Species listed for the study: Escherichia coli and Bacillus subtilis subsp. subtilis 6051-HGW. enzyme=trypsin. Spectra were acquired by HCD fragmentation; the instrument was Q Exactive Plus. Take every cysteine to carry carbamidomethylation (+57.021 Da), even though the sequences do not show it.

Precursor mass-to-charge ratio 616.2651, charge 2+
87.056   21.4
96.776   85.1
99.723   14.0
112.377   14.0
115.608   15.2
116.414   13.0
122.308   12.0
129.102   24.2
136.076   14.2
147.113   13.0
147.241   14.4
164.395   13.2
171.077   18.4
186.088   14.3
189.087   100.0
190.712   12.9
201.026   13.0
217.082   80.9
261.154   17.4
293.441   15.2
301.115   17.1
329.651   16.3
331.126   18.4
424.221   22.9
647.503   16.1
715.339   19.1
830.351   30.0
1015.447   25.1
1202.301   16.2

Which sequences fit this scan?
SENADYQYNK
Chance of being right: 0.99

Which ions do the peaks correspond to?
87.06 (imm. N) | 129.10 (y1-18) | 136.08 (imm. Y) | 147.11 (y1) | 186.09 (internal-NA) | 189.09 (a2) | 217.08 (b2) | 261.15 (y2) | 301.12 (internal-NAD) | 331.13 (b3) | 424.22 (y3) | 715.34 (y5) | 1015.45 (y8)

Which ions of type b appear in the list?
b2 and b3.

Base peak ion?
Ion a2 is the peak at m/z 189.087: the first 2 residues (SE), charge 1+, minus CO.